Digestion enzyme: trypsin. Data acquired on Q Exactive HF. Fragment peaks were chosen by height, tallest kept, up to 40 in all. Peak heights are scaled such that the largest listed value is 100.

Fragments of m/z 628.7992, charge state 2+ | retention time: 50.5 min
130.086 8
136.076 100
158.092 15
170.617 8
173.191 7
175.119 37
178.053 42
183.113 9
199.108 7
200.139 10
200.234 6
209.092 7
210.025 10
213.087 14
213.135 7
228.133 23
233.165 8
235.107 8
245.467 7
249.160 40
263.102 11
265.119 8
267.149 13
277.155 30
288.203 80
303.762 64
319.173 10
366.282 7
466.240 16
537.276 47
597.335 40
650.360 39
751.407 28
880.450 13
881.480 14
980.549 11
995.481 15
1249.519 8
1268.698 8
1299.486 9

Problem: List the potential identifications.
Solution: GGFDETLAFSGR
Match confidence: 0.99
Lower-ranked matches: n/a

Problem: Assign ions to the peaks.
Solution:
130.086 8 n/a
136.076 100 n/a
158.092 15 y1-NH3+
170.617 8 n/a
173.191 7 n/a
175.119 37 y1+
178.053 42 n/a
183.113 9 n/a
199.108 7 n/a
200.139 10 n/a
200.234 6 n/a
209.092 7 n/a
210.025 10 n/a
213.087 14 n/a
213.135 7 n/a
228.133 23 n/a
233.165 8 n/a
235.107 8 n/a
245.467 7 n/a
249.160 40 n/a
263.102 11 n/a
265.119 8 n/a
267.149 13 n/a
277.155 30 n/a
288.203 80 n/a
303.762 64 n/a
319.173 10 y3+
366.282 7 n/a
466.240 16 y4+
537.276 47 y5+
597.335 40 n/a
650.360 39 y6+
751.407 28 y7+
880.450 13 y8+
881.480 14 n/a
980.549 11 n/a
995.481 15 y9+
1249.519 8 n/a
1268.698 8 n/a
1299.486 9 n/a

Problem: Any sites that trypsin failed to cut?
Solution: None.

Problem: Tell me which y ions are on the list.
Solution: y1, y3, y4, y5, y6, y7, y8 and y9.

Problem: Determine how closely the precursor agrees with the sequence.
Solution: Taking 628.7989 as the calculated m/z, the error equals +0.4 ppm.